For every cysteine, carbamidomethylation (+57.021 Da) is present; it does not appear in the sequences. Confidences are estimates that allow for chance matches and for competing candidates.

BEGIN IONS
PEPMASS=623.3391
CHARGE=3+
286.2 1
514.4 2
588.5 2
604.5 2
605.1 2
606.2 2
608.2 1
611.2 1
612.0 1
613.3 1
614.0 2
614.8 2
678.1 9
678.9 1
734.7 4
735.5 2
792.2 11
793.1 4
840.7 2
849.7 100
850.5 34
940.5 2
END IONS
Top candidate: GLDDIELVGIDLQDKPK
Conf.: 0.90
Precursor error: +0.9 ppm
Bond coverage: 4 of 16
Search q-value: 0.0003
Assigned peaks: {"678.1": "y12(2+)", "734.7": "y13(2+)", "792.2": "y14(2+)", "840.7": "y15-H2O(2+)", "849.7": "y15(2+)"}

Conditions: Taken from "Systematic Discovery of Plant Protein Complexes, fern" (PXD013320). Sample from Ceratopteris richardii. The sample: run type: fraction series; material: frond extract; extract: native extract, size exclusion chromatography. Digestion of the proteins employed trypsin. The mass spectrometer used for acquisition was Orbitrap Fusion. Fragment tolerance: 0.5 m/z.